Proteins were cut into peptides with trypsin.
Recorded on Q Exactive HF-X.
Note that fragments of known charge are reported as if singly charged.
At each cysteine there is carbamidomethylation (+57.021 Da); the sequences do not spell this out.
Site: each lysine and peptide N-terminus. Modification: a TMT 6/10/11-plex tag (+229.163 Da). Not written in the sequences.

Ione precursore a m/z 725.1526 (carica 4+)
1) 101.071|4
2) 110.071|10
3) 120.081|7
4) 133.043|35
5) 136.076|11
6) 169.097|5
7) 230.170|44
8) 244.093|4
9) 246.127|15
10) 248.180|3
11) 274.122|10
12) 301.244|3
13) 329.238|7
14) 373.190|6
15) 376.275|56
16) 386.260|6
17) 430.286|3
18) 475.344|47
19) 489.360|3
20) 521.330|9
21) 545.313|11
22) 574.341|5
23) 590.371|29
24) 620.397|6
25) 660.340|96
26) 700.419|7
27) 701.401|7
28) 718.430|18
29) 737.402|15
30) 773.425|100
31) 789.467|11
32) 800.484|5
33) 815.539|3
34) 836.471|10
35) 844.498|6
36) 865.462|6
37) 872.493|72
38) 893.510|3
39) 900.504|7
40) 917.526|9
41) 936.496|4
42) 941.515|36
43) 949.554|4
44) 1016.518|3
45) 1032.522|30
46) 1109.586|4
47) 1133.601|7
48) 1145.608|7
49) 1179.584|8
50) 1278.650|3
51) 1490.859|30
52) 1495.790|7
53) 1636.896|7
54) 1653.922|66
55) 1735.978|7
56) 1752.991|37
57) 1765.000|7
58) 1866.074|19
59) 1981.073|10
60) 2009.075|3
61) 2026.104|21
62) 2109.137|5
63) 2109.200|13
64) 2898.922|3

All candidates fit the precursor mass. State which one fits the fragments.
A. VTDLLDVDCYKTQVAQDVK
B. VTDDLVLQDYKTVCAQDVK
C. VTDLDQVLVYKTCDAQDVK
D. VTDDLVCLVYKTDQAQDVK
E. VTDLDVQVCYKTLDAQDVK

D: VTDDLVCLVYKTDQAQDVK.

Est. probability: 99%
Annotated peaks: 773.425 is b(5); 660.340 is b(4); 872.493 is b(6); 1653.922 is y(10); 376.275 is y(1); 475.344 is y(2); 230.170 is tag ion; 1752.991 is y(11); 133.043 is immonium C(cam); 1032.522 is b(7); 1490.859 is y(9); 590.371 is y(3); 2026.104 is y(13); 718.430 is y(4); 737.402 is int. YKTD; 246.127 is int. CL-CO; 789.467 is y(5); 545.313 is b(3); 136.076 is immonium Y; 274.122 is int. CL; 1981.073 is b(13); 521.330 is int. YK; 917.526 is y(6); 1133.601 is y(8); 1145.608 is b(8); 900.504 is y(6)-NH3; 1636.896 is y(10)-NH3; 329.238 is b(1); 700.419 is y(4)-H2O; 701.401 is y(4)-NH3; 1735.978 is y(11)-NH3; 1765.000 is b(11); 620.397 is int. VYK; 844.498 is a(6); 373.190 is int. LVC; 574.341 is int. KTD; 2109.137 is b(14); 244.093 is int. DQ; 101.071 is immonium Q; 430.286 is b(2); 2009.075 is y(13)-NH3; 301.244 is a(1)